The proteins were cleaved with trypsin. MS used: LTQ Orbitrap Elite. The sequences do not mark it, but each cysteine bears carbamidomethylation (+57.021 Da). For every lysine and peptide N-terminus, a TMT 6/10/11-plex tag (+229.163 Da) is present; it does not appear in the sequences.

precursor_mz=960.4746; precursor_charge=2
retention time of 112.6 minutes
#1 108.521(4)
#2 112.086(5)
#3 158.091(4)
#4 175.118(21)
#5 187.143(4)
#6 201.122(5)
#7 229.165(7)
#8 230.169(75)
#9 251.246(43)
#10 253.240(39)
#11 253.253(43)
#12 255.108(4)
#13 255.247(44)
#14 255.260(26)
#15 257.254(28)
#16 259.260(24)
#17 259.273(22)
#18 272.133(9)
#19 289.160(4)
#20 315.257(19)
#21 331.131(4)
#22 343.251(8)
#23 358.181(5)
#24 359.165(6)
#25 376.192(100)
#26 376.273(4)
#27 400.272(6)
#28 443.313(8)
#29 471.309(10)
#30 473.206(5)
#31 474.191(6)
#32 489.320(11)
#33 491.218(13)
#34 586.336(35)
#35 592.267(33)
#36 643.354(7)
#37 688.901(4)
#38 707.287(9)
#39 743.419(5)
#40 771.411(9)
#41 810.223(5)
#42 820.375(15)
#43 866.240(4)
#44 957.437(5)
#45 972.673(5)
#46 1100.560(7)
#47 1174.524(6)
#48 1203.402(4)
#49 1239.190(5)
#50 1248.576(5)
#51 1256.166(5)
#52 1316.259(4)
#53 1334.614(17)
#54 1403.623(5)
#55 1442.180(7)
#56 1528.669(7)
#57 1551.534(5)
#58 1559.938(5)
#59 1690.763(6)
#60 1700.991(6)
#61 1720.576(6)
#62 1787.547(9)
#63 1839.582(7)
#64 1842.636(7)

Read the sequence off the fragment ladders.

For the precursor at m/z 960.4746 in charge state 2+, the neutral mass is 1918.935 Da.

The y series goes from the C-terminus, and its starting value is water plus a proton (19.018):
y1 175.118: +156.100 = R
y2 289.160: +114.042 = N
y3 376.192: +87.032 = S
y4 491.218: +115.026 = maybe D
y5 592.267: +101.049 = T
y6 707.287: +115.020 = D
y7 820.375: +113.088 = L/I
y ion 1334.614: +514.239 = a gap that this step does not resolve
How far from the last y ion to MH+? 585.33 = a gap that this step does not resolve

b series, reading in from the N-terminus, initial value a proton (1.007):
b1 343.251: +342.244 = L/I with the terminal +229.16
b2 400.272: +57.021 = G
b3 471.309: +71.037 = A
b4 586.336: +115.027 = maybe D
b5 643.354: +57.018 = G
b6 771.411: +128.057 = Q
b ion 1100.560: +329.149 = a gap that this step does not resolve

Combined: LGA[gap 115.027]GQ[gap 329.149]LDT[gap 115.026]SNR. These steps give only the mass of each gap. Any L could be I.

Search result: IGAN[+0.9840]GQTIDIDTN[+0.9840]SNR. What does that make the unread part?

115.027 = N[+0.9840] (calculated 115.027)
329.149 = TID (calculated 329.159)
115.026 = N[+0.9840] (calculated 115.027)
Total: 1918.944 Da calculated, 1918.935 Da from the precursor.

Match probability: 99%
Explained peaks: 175.118 = y1, 289.160 = y2, 376.192 = y3, 491.218 = y4, 592.267 = y5, 707.287 = y6, 820.375 = y7, 1334.614 = y12, 343.251 = b1, 400.272 = b2, 471.309 = b3, 586.336 = b4, 643.354 = b5, 771.411 = b6, 1100.560 = b9, 158.091 = y1-NH3, 272.133 = y2-NH3, 358.181 = y3-H2O, 359.165 = y3-NH3, 473.206 = y4-H2O, 474.191 = y4-NH3, 315.257 = a1, 443.313 = a3, 743.419 = a6, 112.086 = immonium R-NH3, 230.169 = cleaved tag